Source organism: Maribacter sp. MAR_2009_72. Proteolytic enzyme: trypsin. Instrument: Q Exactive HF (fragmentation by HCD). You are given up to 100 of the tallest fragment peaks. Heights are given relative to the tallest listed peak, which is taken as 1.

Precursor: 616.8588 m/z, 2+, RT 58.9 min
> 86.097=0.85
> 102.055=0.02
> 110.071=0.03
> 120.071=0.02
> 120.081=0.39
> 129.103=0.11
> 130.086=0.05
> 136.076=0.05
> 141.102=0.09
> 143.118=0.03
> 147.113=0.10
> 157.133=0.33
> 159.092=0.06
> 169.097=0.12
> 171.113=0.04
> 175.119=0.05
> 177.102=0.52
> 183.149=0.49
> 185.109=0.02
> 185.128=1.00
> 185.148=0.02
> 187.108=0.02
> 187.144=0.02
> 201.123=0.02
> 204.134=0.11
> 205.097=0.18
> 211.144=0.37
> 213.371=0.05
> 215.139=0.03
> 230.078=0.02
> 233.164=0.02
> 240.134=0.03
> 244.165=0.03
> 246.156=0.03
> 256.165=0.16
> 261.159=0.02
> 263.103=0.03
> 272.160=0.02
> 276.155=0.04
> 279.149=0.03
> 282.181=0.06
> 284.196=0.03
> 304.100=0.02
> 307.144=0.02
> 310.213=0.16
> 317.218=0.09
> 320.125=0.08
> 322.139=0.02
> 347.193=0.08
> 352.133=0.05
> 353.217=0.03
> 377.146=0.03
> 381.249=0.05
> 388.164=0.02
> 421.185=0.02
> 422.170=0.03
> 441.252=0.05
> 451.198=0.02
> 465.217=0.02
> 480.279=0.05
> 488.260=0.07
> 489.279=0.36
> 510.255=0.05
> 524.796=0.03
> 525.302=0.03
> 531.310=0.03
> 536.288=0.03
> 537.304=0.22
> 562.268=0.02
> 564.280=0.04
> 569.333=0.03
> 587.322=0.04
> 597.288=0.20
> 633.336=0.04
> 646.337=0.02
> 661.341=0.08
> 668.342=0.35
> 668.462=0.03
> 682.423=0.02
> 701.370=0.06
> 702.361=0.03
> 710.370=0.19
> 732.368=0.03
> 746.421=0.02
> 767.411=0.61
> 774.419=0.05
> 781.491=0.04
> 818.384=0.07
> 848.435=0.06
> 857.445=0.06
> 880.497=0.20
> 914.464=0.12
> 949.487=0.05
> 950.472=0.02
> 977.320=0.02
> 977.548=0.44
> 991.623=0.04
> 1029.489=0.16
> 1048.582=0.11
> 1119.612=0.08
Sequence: IAAPIVMGYLGK
Match confidence: 0.99
Lower-ranked matches: n/a
Chemical formula: C58H97N13O14S | Intensity explained: 65% | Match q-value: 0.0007 | Observed mass: 1231.703 Da
Ion assignments: 147.113 (y1); 204.134 (y2); 317.218 (y3); 480.279 (y4); 537.304 (y5); 668.342 (y6); 767.411 (y7); 880.497 (y8); 977.548 (y9); 489.279 (y9 2+); 1048.582 (y10); 524.796 (y10 2+); 1119.612 (y11); 185.128 (b2); 256.165 (b3); 353.217 (b4); 129.103 (y1-H2O); 130.086 (y1-NH3); 187.108 (y2-NH3); 157.133 (a2); 141.102 (int(AP-CO)); 169.097 (int(AP)); 183.149 (int(PI-CO)); 211.144 (int(PI)); 240.134 (int(AAP)); 282.181 (int(API)); 310.213 (int(PIV)); 352.133 (int(MGY)); 381.249 (int(APIV)); 441.252 (int(PIVM)); 451.198 (int(VMGY)); 465.217 (int(MGYL)); 661.341 (int(PIVMGY)); 86.097 (immonium L/I); 136.076 (immonium Y); 525.302 (y10 2+ 13C)
Looks chimeric with: IGLTFNVGANAR/2 at m/z 616.84, with 171.113 (b2); 175.119 (y1); 246.156 (y2); 284.196 (b3); 488.260 (y5); 587.322 (y6); 701.370 (y7); 848.435 (y8); 949.487 (y9)